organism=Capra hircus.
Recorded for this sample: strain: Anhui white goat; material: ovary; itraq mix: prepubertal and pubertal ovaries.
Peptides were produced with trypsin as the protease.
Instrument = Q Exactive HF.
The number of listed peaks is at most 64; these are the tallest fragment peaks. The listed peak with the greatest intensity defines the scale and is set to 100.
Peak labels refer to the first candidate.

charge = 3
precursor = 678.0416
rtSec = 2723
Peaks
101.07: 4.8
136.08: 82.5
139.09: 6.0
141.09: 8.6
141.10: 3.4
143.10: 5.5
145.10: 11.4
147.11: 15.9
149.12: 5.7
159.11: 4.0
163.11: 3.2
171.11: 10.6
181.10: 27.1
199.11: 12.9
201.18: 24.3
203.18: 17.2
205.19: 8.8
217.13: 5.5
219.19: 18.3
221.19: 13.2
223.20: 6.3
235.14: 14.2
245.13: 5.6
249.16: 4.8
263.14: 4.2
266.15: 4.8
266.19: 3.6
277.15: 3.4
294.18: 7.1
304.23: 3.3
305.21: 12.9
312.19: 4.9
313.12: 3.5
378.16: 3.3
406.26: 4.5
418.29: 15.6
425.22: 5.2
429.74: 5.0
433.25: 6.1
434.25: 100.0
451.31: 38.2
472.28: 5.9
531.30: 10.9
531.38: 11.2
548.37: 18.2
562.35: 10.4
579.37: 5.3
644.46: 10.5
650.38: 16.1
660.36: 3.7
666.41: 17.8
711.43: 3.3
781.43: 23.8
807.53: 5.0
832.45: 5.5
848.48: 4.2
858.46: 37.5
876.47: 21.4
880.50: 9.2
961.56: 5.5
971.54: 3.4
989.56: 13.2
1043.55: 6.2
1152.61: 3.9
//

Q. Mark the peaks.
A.
451.31,y1 +K[+304.2054]
579.37,y2 +Q
666.41,y3 +S
781.43,y4 +D
880.50,y5 +V
1043.55,y6 +Y
434.25,b1 +[+304.2054]-E
531.30,b2 +P
876.47,b5 +FPT
989.56,b6 +I
1152.61,b7 +Y
562.35,y2-17
660.36,b3-18
858.46,b5-18
971.54,b6-18
406.26,a1
650.38,a3
848.48,a5
961.56,a6
171.11,int(PT-28)
181.10,int(PT-18)
199.11,int(PT)
217.13,int(PF-28)
235.14,int(YV-28)
245.13,int(PF)
263.14,int(YV)
277.15,int(IY)
294.18,int(PTI-18)
312.19,int(PTI)
378.16,int(YVD)
101.07,immonium Q
136.08,immonium Y

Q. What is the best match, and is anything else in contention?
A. [+304.2054]-EPFPTIYVDSQK[+304.2054]
Reliability: secure

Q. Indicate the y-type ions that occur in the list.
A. y1, y2, y3, y4, y5 and y6.

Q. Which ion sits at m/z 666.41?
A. Ion y3 is the peak at m/z 666.41: the last 3 residues (SQK), charge 1+.